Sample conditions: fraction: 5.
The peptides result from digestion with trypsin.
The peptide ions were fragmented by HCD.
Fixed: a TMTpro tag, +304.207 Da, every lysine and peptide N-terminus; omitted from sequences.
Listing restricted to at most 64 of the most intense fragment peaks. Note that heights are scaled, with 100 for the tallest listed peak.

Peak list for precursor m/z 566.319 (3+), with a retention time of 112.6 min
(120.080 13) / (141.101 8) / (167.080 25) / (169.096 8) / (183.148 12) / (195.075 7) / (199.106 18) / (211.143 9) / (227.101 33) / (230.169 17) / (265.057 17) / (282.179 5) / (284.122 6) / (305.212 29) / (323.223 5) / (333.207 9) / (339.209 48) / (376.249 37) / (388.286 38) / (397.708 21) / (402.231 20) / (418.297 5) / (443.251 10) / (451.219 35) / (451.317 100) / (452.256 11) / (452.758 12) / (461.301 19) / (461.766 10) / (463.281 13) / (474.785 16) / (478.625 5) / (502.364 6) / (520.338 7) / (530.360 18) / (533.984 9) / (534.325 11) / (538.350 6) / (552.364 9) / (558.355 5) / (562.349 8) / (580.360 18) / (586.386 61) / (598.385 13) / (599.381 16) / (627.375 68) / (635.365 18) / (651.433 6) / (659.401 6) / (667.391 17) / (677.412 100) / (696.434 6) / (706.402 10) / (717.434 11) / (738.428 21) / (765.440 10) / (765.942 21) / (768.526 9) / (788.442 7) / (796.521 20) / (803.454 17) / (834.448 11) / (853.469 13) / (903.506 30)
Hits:
* APLPLPADS(ph)K (prob. 0.70)
Precursor neutral mass: 1695.935 Da
What each peak is: {"y1": 451.317, "y5²⁺": 451.219, "b1": 376.249, "b3": 586.386, "b5": 796.521, "y2-H3PO4": 520.338, "y3-H3PO4": 635.365, "y4-H3PO4": 706.402, "y5-H3PO4": 803.454, "y5-H3PO4²⁺": 402.231, "a5": 768.526, "int(LPA)": 282.179, "int(PAD)": 284.122, "intact tag": 305.212}